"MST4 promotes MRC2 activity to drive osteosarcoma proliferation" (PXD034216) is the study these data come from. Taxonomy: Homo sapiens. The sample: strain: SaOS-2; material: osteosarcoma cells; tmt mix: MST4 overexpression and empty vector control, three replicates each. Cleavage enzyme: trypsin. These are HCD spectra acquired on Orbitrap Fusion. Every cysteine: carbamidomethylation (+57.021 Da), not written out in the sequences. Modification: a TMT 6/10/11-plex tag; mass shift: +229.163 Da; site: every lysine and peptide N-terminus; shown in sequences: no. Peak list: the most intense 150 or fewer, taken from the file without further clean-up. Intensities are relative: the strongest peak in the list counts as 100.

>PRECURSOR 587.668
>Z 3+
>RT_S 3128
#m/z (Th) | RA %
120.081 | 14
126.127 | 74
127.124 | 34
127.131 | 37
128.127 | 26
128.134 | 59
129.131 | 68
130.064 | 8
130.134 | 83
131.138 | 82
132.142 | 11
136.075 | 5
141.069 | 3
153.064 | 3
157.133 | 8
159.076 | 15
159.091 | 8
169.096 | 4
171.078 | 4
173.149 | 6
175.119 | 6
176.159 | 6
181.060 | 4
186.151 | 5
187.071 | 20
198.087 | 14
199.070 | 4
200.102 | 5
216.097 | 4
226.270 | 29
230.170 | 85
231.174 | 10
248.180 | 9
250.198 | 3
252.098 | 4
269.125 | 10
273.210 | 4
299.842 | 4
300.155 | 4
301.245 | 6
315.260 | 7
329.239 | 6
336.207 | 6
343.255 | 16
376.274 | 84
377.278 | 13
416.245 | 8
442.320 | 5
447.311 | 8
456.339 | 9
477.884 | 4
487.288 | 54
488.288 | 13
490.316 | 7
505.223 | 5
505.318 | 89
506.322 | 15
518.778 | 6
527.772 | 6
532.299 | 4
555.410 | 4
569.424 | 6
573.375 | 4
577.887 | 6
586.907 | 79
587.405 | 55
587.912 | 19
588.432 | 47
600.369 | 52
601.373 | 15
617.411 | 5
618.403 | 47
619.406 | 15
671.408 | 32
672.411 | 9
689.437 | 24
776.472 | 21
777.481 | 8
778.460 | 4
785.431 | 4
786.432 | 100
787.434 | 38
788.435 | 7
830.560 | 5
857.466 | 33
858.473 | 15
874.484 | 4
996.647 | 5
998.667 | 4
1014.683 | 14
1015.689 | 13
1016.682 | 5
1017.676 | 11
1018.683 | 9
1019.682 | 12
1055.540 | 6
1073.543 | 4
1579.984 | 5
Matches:
* WAIADAQSAIEK | 99%
Share of listed intensity explained: 70%
Bonds covered: 11 of 11
Measured neutral mass: 1759.982 Da
Interpreted peaks:
126.127  reporter ion
127.124  reporter ion
127.131  reporter ion
128.127  reporter ion
128.134  reporter ion
129.131  reporter ion
130.134  reporter ion
131.138  reporter ion
132.142  reporter ion 13C
159.076  internal SA
159.091  imm W
187.071  internal AD
198.087  internal QS-H2O
200.102  internal AQ
216.097  internal QS
230.170  intact tag
231.174  intact tag 13C
300.155  internal IAD
376.274  y1
377.278  y1 13C
416.245  b1
487.288  b2
488.288  b2 13C
505.318  y2
506.322  y2 13C
600.369  b3
601.373  b3 13C
618.403  y3
619.406  y3 13C
671.408  b4
672.411  b4 13C
689.437  y4
776.472  y5
777.481  y5 13C
786.432  b5
787.434  b5 13C
788.435  b5 13C2
857.466  b6
858.473  b6 13C
1055.540  b8-NH3